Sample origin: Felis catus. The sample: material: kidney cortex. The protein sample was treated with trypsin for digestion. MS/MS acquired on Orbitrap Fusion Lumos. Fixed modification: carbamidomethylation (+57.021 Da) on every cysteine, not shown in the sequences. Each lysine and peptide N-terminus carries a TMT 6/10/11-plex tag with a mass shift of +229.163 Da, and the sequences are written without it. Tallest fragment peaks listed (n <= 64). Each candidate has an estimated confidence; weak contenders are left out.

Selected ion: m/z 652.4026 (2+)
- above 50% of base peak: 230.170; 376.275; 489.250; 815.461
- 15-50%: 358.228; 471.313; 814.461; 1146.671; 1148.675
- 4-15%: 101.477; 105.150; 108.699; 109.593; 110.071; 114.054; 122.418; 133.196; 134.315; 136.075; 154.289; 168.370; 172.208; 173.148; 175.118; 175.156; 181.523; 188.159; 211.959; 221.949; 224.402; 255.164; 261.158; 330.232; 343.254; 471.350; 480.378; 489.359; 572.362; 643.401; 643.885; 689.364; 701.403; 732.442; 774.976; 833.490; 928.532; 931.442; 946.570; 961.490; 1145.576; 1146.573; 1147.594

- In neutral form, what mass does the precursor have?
  In daltons, 1302.791, from (m/z − 1.00728) × 2.

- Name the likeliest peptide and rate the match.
  QLTENLK
Confidence: 99%
Could also be: none in contention

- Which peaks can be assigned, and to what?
  230.170 whole tag, 330.232 a1+, 358.228 b1+, 376.275 y1+, 471.313 b2+, 471.350 y2-H2O+, 489.359 y2+, 572.362 b3+, 643.401 p-H2O++, 643.885 p-NH3++, 701.403 b4+, 732.442 y4+, 833.490 y5+, 928.532 b6+, 946.570 y6+

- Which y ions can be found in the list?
  y1, y2, y4, y5 and y6.

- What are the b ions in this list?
  b1, b2, b3, b4 and b6.

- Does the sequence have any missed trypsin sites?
  The peptide contains none.